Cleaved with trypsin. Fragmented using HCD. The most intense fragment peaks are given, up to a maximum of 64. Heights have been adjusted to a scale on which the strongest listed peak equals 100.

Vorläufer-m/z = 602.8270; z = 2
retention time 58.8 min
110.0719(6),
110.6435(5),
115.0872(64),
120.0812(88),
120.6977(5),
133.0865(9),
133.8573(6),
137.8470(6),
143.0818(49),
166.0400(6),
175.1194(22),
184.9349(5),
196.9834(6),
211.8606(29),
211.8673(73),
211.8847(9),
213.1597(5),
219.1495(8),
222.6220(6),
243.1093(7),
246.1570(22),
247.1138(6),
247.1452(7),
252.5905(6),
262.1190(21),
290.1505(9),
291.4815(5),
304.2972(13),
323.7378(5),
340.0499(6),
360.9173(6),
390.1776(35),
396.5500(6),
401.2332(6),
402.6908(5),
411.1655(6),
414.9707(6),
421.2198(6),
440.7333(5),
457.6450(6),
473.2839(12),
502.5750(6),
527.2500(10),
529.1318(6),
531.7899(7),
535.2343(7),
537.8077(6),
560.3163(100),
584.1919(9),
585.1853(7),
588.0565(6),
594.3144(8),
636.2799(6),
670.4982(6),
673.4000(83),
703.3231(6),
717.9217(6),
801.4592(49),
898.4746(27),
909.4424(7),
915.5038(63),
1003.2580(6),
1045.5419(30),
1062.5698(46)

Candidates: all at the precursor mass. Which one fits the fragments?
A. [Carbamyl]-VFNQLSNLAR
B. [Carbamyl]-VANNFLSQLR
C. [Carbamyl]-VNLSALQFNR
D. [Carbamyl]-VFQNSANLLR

A
Match counts for b and y ions: 12 for A, 4 for B, 4 for C and 7 for D.

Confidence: 99%
Identified fragments: a1 = 115.0872, imm(F) = 120.0812, b1 = 143.0818, y1 = 175.1194, NQ internal = 243.1093, y2 = 246.1570, FN internal = 262.1190, b2 = 290.1505, FNQ internal = 390.1776, y7++ = 401.2332, y4 = 473.2839, y9++ = 531.7899, y5 = 560.3163, prec-NH3++ = 594.3144, y6 = 673.4000, y7 = 801.4592, y8-NH3 = 898.4746, y8 = 915.5038, y9-NH3 = 1045.5419, y9 = 1062.5698